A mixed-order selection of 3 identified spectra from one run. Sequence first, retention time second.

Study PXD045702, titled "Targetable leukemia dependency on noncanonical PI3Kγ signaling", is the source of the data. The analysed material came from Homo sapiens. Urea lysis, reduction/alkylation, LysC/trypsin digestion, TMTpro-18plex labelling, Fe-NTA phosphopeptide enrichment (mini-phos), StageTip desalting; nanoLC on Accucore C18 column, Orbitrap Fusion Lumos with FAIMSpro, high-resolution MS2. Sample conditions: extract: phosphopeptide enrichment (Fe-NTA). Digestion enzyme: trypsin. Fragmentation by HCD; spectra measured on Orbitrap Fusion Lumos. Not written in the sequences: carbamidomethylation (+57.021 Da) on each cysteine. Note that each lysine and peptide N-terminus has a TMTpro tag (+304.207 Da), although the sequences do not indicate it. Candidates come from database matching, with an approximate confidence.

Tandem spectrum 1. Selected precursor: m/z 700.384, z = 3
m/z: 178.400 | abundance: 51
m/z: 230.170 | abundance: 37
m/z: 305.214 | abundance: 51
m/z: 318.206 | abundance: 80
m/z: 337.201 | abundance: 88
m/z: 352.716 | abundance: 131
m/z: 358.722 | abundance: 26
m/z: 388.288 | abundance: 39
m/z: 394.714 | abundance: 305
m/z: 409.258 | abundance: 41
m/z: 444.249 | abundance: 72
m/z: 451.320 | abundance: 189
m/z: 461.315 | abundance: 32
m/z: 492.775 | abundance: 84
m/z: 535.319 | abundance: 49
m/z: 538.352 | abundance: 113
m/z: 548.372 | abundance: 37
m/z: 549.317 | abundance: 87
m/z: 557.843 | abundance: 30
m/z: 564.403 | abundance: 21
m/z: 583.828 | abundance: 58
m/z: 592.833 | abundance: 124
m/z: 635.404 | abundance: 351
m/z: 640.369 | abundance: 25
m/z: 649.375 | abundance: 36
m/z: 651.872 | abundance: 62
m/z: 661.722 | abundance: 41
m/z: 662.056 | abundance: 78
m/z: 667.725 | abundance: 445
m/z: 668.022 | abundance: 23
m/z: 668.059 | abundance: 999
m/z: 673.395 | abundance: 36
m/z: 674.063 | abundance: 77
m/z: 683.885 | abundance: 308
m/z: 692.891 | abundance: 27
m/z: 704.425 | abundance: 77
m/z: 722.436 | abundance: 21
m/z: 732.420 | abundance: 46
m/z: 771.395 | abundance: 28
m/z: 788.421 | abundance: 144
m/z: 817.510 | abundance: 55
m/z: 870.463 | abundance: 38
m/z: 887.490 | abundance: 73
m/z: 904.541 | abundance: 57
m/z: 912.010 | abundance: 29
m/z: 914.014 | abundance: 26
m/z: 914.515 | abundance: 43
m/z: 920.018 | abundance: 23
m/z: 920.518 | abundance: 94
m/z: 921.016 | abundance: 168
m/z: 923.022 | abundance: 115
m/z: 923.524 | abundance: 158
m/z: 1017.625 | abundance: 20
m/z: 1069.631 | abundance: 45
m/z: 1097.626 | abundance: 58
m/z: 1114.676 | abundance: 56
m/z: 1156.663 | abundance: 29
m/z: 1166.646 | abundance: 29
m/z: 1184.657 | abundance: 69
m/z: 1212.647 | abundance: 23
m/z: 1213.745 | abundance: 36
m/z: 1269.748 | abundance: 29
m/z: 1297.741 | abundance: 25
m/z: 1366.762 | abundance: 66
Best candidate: RPDDVPLSLS(ph)PSK, almost certain
Peak assignments:
ion	m/z
intact tag	305.214
y(3)++	318.206
b(3)++	337.201
y(4)-H3PO4++	352.716
b(4)++	394.714
y(5)-H3PO4++	409.258
b(5)++	444.249
y(1)	451.320
b(1)	461.315
b(6)++	492.775
y(2)	538.352
b(7)++	549.317
y(8)-H3PO4++	557.843
b(8)-H2O++	583.828
b(8)++	592.833
y(3)	635.404
b(9)-H2O++	640.369
b(9)++	649.375
precursor-H3PO4+++	667.725
precursor-H3PO4+++ 13C	668.059
b(3)	673.395
b(10)-H3PO4++	683.885
y(4)-H3PO4	704.425
y(11)++	771.395
b(4)	788.421
y(5)-H3PO4	817.510
b(5)-NH3	870.463
b(5)	887.490
y(6)-H3PO4	904.541
y(7)-H3PO4	1017.625
a(7)	1069.631
b(7)	1097.626
y(8)-H3PO4	1114.676
a(8)	1156.663
b(8)-H2O	1166.646
b(8)	1184.657
y(8)	1212.647
y(9)-H3PO4	1213.745
a(9)	1269.748
b(9)	1297.741
b(10)-H3PO4	1366.762
Recorded at 59.8 min

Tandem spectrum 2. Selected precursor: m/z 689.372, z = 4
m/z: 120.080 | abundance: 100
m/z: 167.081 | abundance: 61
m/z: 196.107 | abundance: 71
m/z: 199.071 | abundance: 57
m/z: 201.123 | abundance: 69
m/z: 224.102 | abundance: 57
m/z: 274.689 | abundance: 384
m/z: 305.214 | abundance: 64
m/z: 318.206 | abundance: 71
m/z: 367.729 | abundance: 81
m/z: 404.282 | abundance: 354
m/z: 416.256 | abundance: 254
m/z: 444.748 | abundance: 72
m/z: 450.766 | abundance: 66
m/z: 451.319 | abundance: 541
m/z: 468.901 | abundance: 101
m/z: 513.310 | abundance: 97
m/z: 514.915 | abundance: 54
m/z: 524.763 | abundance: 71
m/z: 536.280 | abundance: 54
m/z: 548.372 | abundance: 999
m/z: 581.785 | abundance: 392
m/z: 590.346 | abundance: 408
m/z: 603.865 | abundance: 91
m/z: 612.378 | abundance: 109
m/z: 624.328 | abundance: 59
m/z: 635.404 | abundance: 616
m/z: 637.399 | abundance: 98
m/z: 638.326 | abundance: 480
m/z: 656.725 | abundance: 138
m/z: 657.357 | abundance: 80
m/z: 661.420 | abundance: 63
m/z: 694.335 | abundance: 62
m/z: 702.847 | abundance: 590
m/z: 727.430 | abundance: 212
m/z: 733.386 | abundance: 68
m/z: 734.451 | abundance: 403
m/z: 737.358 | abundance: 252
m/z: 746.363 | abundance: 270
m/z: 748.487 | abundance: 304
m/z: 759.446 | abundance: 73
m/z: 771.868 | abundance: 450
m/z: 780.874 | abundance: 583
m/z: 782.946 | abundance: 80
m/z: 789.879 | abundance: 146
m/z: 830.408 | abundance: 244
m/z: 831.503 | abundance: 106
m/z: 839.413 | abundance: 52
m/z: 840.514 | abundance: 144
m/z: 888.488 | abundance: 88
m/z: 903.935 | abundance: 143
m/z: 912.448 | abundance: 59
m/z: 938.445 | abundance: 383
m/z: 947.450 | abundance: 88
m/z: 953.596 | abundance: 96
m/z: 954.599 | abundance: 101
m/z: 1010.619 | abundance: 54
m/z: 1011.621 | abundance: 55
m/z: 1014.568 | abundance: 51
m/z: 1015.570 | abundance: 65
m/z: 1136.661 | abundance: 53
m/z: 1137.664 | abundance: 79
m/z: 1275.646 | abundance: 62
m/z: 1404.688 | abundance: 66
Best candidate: AHVFECNLESSVESIISPK, almost certain
Peak assignments:
ion	m/z
immonium F	120.080
internal SI	201.123
y(2)++	274.689
intact tag	305.214
y(3)++	318.206
b(5)++	444.748
y(1)	451.319
b(2)	513.310
b(6)++	524.763
y(2)	548.372
b(7)++	581.785
b(3)	612.378
y(3)	635.404
b(8)++	638.326
b(9)-NH3++	694.335
b(9)++	702.847
b(10)-H2O++	737.358
b(10)++	746.363
y(4)	748.487
b(4)	759.446
b(11)-H2O++	780.874
b(11)++	789.879
b(12)-H2O++	830.408
b(12)++	839.413
b(5)	888.488
b(13)++	903.935
b(14)-H2O++	938.445
b(14)++	947.450
b(8)	1275.646
b(9)	1404.688
Recorded at 115.1 min

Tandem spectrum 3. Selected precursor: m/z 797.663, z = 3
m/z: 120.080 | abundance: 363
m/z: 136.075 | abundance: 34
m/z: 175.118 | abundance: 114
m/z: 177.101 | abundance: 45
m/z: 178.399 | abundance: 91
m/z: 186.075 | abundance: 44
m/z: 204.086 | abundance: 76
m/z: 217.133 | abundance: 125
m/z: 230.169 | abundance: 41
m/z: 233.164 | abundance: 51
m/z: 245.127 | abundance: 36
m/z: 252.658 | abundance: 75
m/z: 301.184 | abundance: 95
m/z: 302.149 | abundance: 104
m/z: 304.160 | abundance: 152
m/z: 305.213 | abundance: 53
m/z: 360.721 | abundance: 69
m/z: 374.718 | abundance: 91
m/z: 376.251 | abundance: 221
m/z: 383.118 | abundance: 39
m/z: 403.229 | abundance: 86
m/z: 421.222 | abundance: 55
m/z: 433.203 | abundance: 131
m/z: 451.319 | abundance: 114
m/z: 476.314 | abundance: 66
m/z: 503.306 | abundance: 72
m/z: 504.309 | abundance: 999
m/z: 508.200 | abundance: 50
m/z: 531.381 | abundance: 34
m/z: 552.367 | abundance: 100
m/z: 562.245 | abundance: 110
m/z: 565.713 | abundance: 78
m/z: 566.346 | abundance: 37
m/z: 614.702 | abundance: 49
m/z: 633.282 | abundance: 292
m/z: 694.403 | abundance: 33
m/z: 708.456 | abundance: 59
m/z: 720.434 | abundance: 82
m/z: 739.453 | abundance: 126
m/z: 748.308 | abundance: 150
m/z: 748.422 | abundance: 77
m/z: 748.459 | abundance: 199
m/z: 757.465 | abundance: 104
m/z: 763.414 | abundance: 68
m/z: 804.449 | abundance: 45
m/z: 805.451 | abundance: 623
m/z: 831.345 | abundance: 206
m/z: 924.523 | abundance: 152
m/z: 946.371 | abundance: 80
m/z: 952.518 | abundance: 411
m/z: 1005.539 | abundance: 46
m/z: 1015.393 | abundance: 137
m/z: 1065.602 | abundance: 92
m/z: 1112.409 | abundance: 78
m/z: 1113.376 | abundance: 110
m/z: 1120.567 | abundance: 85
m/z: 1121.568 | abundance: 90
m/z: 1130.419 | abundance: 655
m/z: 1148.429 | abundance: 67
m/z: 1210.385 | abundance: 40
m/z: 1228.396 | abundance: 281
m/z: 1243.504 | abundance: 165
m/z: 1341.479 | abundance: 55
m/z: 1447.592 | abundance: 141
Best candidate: AQPFGFIDS(ph)DT(ph)DAEEER, almost certain
Peak assignments:
ion	m/z
immonium F	120.080
y(1)	175.118
internal PF-CO	217.133
internal PF	245.127
internal PFG	302.149
y(2)	304.160
intact tag	305.213
b(1)	376.251
y(3)	433.203
a(2)	476.314
b(2)	504.309
y(4)	562.245
y(10)-H3PO4++	614.702
y(5)	633.282
a(4)	720.434
y(6)	748.308
b(4)	748.422
b(5)	805.451
y(7)-H3PO4	831.345
a(6)	924.523
y(8)-H3PO4	946.371
b(6)	952.518
b(7)	1065.602
y(9)-H3PO4	1113.376
y(10)-H3PO4	1228.396
y(11)-H3PO4	1341.479
Recorded at 74.6 min